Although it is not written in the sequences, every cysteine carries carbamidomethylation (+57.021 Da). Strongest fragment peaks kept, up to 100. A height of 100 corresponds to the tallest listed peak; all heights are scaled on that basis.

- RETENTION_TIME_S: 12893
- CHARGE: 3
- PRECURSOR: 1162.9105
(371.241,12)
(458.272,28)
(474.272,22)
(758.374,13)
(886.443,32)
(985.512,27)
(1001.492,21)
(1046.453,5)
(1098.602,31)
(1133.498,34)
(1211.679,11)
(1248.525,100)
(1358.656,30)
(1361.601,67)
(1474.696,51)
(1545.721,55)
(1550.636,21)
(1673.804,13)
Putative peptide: PSKTCNVVVLLSGSGSNLQALIDSCQGQDSPVR (90%)
Precursor error: -4.2 ppm; Bonds covered: 14 of 32; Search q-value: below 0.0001; Source protein: Phosphoribosylglycinamide formyltransferase (purN, Q88MB0); Protein's organism: Pseudomonas putida; Neutral mass: 3485.710 Da
What each peak is: 371.241 y3 | 458.272 y4 | 758.374 y7 | 1046.453 y9 | 1133.498 y10 | 1248.525 y11 | 1361.601 y12 | 1474.696 y13 | 1545.721 y14 | 1673.804 y15 | 886.443 b8 | 985.512 b9 | 1098.602 b10 | 1211.679 b11

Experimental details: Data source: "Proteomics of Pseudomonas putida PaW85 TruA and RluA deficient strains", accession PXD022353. The biological material was derived from Pseudomonas putida KT2440. Protein cleavage by trypsin. Source instrument: LTQ Orbitrap XL.